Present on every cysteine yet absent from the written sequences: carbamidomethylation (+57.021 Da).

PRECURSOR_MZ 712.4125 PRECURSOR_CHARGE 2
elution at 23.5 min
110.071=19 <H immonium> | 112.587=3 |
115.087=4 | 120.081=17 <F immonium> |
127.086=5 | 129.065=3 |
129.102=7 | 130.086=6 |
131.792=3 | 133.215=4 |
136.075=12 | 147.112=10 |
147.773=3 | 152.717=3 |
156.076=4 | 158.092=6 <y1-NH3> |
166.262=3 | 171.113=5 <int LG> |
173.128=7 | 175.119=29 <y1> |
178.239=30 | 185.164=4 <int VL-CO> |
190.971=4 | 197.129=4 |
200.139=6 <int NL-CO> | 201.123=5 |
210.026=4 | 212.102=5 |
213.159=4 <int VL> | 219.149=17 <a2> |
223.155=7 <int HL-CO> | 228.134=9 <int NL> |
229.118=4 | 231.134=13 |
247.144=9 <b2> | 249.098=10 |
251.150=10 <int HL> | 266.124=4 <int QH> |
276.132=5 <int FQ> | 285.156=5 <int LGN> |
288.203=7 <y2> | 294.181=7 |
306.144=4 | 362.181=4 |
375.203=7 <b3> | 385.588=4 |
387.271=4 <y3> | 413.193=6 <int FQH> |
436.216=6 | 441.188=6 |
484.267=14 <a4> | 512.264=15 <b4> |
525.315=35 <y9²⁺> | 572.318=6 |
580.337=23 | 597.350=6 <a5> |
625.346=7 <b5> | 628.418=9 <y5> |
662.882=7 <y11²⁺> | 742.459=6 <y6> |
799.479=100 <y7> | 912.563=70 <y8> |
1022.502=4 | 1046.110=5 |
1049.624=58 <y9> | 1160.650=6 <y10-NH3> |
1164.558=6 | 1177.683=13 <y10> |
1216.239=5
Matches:
1. VFQHLGNLQVLR	0.99
PTMs: none
Elemental formula: C65H106N20O16
Calculated monoisotopic mass: 1422.8096 Da
Mass error: +0.6 ppm
Intensity explained: 69%
Bonds covered: 10 of 11
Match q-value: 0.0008
Neutral mass: 1422.810 Da
Residues the ladder does not order: L8-Q9

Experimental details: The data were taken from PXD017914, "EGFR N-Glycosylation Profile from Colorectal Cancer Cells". The sample was taken from Homo sapiens. The study profiles site-specific N-glycosylation of EGFR in colorectal cancer cells with altered sialyltransferase ST6Gal1 levels. EGFR was immunoprecipitated from SW48 cells (wild type and ST6Gal1 overexpression) and Caco-2 cells (wild type and ST6Gal1 knockout), and the ~170 kDa band was analysed by glycoproteomics. Sample details: material: EGFR immunoprecipitate from colorectal cancer cells (in-gel digest); extract: EGFR immunoprecipitation, ~170 kDa gel band. Proteolytic enzyme: trypsin. For these measurements the instrument was Orbitrap Fusion and fragmentation was done by HCD.